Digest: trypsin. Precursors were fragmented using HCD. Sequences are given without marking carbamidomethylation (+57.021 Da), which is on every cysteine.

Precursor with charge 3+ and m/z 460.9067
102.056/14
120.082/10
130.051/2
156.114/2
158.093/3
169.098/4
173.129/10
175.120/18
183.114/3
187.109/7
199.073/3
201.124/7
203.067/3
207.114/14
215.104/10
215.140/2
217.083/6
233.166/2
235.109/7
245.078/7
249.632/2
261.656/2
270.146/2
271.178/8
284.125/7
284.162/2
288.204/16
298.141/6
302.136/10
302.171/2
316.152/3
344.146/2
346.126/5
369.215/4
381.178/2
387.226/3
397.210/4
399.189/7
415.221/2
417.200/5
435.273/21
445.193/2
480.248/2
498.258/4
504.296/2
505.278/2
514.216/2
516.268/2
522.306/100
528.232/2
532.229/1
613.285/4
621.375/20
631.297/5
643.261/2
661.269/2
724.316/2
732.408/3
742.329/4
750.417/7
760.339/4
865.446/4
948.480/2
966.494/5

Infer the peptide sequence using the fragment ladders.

Taking the precursor at m/z 460.9067 with its charge of 3+, we get a neutral mass of 1379.698 Da.

y series, read from the C-terminus, starting from water plus a proton (19.018):
y1 175.120: +156.102 = R
y2 288.204: +113.084 = L/I
y3 435.273: +147.069 = F
y4 522.306: +87.033 = S
y5 621.375: +99.069 = V
y6 750.417: +129.042 = E
y7 865.446: +115.029 = D
y8 966.494: +101.048 = T
Remainder from the last y ion to MH+: 414.21 = a gap, left open

b ions: N-terminus first, starting mass one proton (1.007):
b2 215.104: +214.097 = perhaps D + V (order unknown)
b3 302.136: +87.032 = S
b4 415.221: +113.085 = L/I
b5 516.268: +101.047 = T
b6 631.297: +115.029 = D
b7 760.339: +129.042 = E

The steps fix <214.097>SLTDEVSFLR, where a mass stands for residues that they leave open. L = Leu or Ile.

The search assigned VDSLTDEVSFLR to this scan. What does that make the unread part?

The gap of 214.097 is VD, calculated 214.095.
Whole peptide: calculated 1379.693 Da, measured 1379.698.

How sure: confident, 99%
Interpreted peaks: [(522.306, "y4"), (435.273, "y3"), (621.375, "y5"), (175.120, "y1"), (288.204, "y2"), (207.114, "int(SF-CO)"), (102.056, "immonium E"), (302.136, "b3"), (215.104, "b2"), (120.082, "immonium F"), (173.129, "int(SL-CO)"), (271.178, "y2-NH3"), (187.109, "a2"), (201.124, "int(SL)"), (284.125, "b3-H2O"), (235.109, "int(SF)"), (245.078, "int(DE)"), (750.417, "y6"), (298.141, "int(DSL-H2O)"), (217.083, "int(TD)"), (346.126, "int(TDE)"), (417.200, "int(DSLT)"), (966.494, "y8"), (631.297, "b6"), (865.446, "y7"), (742.329, "b7-H2O"), (760.339, "b7"), (397.210, "b4-H2O"), (613.285, "b6-H2O"), (498.258, "b5-H2O"), (316.152, "int(DSL)"), (183.114, "int(SL-H2O)"), (158.093, "y1-NH3"), (387.226, "a4"), (203.067, "int(DS)"), (732.408, "y6-H2O"), (199.073, "int(TD-H2O)"), (261.656, "y4++"), (415.221, "b4"), (302.171, "int(SLT)"), (445.193, "int(TDEV)"), (516.268, "b5"), (284.162, "int(SLT-H2O)"), (215.140, "int(LT)"), (344.146, "int(DEV)"), (505.278, "y4-NH3"), (504.296, "y4-H2O"), (948.480, "y8-H2O")]